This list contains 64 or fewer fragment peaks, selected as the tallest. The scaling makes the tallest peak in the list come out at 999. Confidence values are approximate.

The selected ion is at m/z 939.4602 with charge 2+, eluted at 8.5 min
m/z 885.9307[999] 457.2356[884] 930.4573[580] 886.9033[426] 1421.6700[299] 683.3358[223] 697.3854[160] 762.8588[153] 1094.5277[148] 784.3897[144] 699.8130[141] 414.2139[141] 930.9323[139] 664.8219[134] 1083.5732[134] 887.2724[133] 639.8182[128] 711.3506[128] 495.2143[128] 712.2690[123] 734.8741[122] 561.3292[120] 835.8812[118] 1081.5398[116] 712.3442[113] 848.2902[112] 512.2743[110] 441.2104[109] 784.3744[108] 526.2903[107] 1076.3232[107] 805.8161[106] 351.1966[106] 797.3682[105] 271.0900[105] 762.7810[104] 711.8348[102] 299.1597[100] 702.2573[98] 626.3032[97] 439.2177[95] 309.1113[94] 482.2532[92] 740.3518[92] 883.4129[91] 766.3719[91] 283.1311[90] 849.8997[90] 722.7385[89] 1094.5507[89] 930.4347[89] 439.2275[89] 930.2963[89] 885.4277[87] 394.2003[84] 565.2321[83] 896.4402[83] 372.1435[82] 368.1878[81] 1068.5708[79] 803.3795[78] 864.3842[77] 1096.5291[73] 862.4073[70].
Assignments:
482.2532: y4
797.3682: y7 +EAD
896.4402: y8 +V
1094.5277: y10 +PT
1421.6700: y13 +PET
711.3506: y13++
457.2356: b5
683.3358: b7 +PE
784.3897: b8 +T
1081.5398: b11 +PTV
394.2003: y3-NH3
439.2275: b5-H2O
766.3719: b8-H2O
930.4573: p-H2O++
930.9323: p-NH3++
Candidates:
* LANGTPETPTVEADAYTK (probable, 90%)
Calculated monoisotopic mass: 1876.9054 Da
Mass error: +0.2 ppm
Cleavages seen: 6 of 17
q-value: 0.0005
Precursor neutral mass: 1876.906 Da
Order not fixed by the main ion series: L1-T5, P6-E7, P9-T10, E12-D14, A15-K18

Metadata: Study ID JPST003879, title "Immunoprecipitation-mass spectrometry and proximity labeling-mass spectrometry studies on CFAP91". In terms of species, the sample is from Mus musculus. Sample details: method: nanoLC-MS/MS, timsTOF Pro. Enzyme: trypsin.